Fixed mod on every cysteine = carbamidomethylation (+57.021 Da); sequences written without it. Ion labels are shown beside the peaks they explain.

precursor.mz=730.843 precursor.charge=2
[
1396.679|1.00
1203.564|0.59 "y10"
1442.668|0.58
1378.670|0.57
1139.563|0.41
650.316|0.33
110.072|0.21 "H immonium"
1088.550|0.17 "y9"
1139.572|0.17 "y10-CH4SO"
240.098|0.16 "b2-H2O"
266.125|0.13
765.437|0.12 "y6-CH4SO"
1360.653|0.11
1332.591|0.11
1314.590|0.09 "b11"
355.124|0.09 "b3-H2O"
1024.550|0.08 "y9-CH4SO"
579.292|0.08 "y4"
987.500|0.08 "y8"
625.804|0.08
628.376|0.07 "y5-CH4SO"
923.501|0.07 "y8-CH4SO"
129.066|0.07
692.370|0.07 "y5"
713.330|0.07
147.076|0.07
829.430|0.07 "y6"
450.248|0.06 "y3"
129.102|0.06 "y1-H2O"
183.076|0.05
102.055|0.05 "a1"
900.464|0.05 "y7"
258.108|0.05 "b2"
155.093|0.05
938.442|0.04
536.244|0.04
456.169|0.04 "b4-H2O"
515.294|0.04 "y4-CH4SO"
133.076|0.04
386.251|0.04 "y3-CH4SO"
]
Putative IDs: {"EQDTSAHLERM[Oxidation]K": 0.99}
PTMs: oxidation on M11
Chemical formula: C58H97N19O23S
Calculated monoisotopic mass: 1459.6725 Da
Share of listed intensity explained: 40%
Backbone bonds with an ion: 9 of 11
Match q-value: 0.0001
Neutral mass: 1459.671 Da
Residues whose order the peaks leave open: E1-Q2, R10-M11

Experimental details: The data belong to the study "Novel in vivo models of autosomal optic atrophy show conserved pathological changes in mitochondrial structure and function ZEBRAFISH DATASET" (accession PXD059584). Species: Danio rerio. Sample details: material: larval heads. Protein digestion was performed with trypsin. Measured on Q Exactive. Where isotope peaks gave a fragment's charge, it was converted to its singly charged m/z.